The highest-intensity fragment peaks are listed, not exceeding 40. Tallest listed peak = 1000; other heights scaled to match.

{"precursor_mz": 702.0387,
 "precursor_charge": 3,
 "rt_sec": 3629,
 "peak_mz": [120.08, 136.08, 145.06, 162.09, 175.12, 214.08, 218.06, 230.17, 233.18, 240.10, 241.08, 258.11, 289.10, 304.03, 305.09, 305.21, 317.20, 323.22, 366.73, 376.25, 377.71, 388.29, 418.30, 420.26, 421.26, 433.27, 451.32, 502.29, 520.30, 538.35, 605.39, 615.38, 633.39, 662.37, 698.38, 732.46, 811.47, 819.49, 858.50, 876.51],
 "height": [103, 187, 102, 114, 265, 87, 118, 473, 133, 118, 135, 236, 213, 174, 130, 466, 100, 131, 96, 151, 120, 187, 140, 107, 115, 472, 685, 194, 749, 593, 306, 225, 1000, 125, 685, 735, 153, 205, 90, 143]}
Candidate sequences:
  [+304.2071]-QSIVSGC[+57.0215]QEIC[+57.0215]SK[+304.2071] (prob. 99%)
PTMs: a TMTpro tag on the N-terminus, carbamidomethylation on C7, carbamidomethylation on C11 and a TMTpro tag on K13; Molecular formula: C75[13C]14H152N20[15N]4O29S2; Calculated mass: 2103.0950 Da; Intensity explained: 72%; Protein match: 3-ketoacyl-CoA thiolase, mitochondrial (Acaa2, P13437); Position in protein: 97-109; Species: Rattus norvegicus; Neutral mass: 2103.094 Da; Residues the ladder does not order: C7-E9
Fragment annotation:
  145.06 int. SG
  218.06 int. GC[+57.0215]
  240.10 int. QE-H2O
  258.11 int. QE
  289.10 int. C[+57.0215]Q
  305.09 int. SGC[+57.0215]
  305.21 cleaved tag
  433.27 b1
  451.32 y1
  502.29 b2-H2O
  520.30 b2
  538.35 y2
  605.39 a3
  615.38 b3-H2O
  633.39 b3
  698.38 y3
  732.46 b4
  811.47 y4
  819.49 b5
  858.50 b6-H2O
  876.51 b6

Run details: Sample from Rattus norvegicus. The sample: strain: Wistar (RjHan:WI), male; material: liver; fraction: 2. Enzyme: trypsin. Fragment spectra were generated by HCD and measured on Q Exactive HF.